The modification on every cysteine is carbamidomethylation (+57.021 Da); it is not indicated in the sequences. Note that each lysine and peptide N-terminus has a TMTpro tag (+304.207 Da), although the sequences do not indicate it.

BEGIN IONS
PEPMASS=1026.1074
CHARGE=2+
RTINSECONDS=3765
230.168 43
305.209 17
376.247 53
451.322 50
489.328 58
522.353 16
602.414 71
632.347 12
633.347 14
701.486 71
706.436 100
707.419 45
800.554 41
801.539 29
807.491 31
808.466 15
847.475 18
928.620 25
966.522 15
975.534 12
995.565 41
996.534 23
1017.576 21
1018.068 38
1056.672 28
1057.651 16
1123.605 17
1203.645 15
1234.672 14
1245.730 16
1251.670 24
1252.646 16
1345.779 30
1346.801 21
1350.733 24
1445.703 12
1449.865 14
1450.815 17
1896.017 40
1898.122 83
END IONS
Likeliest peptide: ALIVVQQGMTPSAK
Estimated probability: 0.99
Modified residues: only the fixed ones
Monoisotopic mass: 2050.2106 Da
Precursor mass error: -5.0 ppm
Explained intensity: 55%
Backbone bonds with an ion: 11 of 13
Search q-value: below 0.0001
Residues the ladder does not order: G8-M9, P11-S12
Labelled peaks: [(376.247, "b1"), (451.322, "y1"), (489.328, "b2"), (522.353, "y2"), (602.414, "b3"), (701.486, "b4"), (706.436, "y4"), (800.554, "b5"), (807.491, "y5"), (928.620, "b6"), (995.565, "y7"), (1056.672, "b7"), (1123.605, "y8"), (1251.670, "y9"), (1345.779, "b10"), (1350.733, "y10")]

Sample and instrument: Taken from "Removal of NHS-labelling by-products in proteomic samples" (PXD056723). The study covers Homo sapiens and Bos taurus. The sample: strain: Expi293; material: cell line tryptic peptides; treatment: Tris quench. Protein cleavage by trypsin. Measured on Orbitrap Ascend (HCD).